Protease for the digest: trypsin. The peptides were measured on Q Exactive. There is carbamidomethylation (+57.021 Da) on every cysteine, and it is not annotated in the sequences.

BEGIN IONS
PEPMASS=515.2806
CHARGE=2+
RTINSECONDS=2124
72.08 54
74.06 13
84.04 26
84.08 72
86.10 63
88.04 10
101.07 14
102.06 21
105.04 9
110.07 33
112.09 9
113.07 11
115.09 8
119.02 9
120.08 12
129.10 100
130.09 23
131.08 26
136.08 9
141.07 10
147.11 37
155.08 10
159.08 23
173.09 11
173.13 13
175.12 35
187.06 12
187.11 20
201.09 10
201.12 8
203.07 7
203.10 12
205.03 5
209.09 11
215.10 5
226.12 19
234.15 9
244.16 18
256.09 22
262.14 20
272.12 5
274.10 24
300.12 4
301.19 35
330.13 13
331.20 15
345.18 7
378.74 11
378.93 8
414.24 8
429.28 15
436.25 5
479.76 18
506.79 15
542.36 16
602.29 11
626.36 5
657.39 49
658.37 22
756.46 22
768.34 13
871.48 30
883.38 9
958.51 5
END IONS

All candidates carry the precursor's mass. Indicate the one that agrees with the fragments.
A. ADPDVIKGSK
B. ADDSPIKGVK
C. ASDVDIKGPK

Option C: ASDVDIKGPK. Matching the b and y ions to the spectrum gives 4 for A, 3 for B and 14 for C.

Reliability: 99%
Peak labels: 72.08 = V immonium | 84.08 = K-NH3 immonium | 86.10 = L/I immonium | 88.04 = D immonium | 129.10 = y1-H2O | 130.09 = y1-NH3 | 131.08 = a2 | 141.07 = b2-H2O | 147.11 = y1 | 155.08 = internal GP | 159.08 = b2 | 187.11 = internal DV-CO | 203.07 = internal SD | 215.10 = internal DV | 244.16 = y2 | 256.09 = b3-H2O | 274.10 = b3 | 301.19 = y3 | 330.13 = internal DVD | 378.74 = y7(2+) | 414.24 = internal DIKG | 429.28 = y4 | 436.25 = y8(2+) | 479.76 = y9(2+) | 542.36 = y5 | 657.39 = y6 | 756.46 = y7 | 871.48 = y8 | 958.51 = y9